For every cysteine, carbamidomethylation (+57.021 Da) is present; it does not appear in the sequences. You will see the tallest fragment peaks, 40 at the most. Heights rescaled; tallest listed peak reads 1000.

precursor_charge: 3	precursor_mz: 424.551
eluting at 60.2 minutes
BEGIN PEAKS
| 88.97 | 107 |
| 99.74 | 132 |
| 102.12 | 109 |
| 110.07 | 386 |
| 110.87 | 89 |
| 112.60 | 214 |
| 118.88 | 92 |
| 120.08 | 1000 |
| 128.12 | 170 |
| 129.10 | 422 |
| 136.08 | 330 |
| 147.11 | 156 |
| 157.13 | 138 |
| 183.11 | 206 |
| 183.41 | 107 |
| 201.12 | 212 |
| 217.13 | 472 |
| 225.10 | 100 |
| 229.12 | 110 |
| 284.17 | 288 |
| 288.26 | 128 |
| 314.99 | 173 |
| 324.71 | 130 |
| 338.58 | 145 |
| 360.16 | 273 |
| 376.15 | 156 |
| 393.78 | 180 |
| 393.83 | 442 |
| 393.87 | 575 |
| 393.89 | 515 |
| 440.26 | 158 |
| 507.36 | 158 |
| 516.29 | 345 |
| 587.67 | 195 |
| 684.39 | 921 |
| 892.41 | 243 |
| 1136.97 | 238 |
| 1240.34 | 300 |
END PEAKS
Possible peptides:
  IDPFDPFGVHK - 99%
Modified residues: none; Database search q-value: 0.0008; Precursor neutral mass: 1270.631 Da; Residues whose order the peaks leave open: I1-D2, P3-D5, P6-F7, G8-V9
Identified fragments:
m/z 147.11: y1
m/z 284.17: y2
m/z 440.26: y4
m/z 684.39: y6
m/z 229.12: b2
m/z 129.10: y1-H2O
m/z 201.12: a2
m/z 360.16: internal-DPF
m/z 110.07: immonium H
m/z 120.08: immonium F

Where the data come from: Source species: Schistosoma mansoni. Peptides were generated by digestion with trypsin. The mass spectrometer used for acquisition was Q Exactive HF.